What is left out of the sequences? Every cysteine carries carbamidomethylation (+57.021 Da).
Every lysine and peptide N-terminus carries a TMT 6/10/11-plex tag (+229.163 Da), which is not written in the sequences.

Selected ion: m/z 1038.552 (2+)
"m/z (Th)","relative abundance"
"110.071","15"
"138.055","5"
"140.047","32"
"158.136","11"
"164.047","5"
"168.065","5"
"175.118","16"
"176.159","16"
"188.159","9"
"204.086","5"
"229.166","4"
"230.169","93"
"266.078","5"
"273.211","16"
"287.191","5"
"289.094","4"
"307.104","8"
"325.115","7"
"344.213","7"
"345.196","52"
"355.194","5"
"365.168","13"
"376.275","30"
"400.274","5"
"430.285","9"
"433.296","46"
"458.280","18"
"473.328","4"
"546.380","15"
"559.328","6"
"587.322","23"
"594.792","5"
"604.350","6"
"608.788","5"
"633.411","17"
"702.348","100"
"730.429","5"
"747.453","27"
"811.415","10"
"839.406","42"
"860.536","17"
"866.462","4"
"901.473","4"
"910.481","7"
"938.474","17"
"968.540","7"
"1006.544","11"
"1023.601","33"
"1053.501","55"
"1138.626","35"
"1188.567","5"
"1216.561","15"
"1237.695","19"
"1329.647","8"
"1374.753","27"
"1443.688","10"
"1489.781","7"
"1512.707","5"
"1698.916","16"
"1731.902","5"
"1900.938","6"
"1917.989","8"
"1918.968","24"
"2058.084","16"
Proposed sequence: DIEDHVDYLNSLGK, probability 0.99
Chemical formula: C86[13C]8H148N20[15N]2O30
Calculated mass: 2075.0941 Da
Explained intensity: 73%
Backbone bonds with an ion: 13 of 13
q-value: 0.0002
Fragment ions: 110.07: immonium H, 230.17: intact tag, 345.20: b1, 376.28: y1, 430.29: a2, 433.30: y2, 458.28: b2, 546.38: y3, 559.33: a3, 587.32: b3, 608.79: b8^2, 633.41: y4, 702.35: b4, 730.43: y5-NH3, 747.45: y5, 811.42: a5, 839.41: b5, 860.54: y6, 866.46: y13^2, 910.48: a6, 938.47: b6, 1023.60: y7, 1053.50: b7, 1138.63: y8, 1188.57: a8, 1216.56: b8, 1237.70: y9, 1329.65: b9, 1374.75: y10, 1443.69: b10, 1489.78: y11, 1512.71: b11-H2O, 1731.90: y13

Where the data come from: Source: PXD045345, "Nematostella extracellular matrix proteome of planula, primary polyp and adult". Species sampled: Nematostella vectensis. Recorded for this sample: material: decellularized mesoglea (extracellular matrix). The proteins had been digested by trypsin. The instrument used was Q Exactive.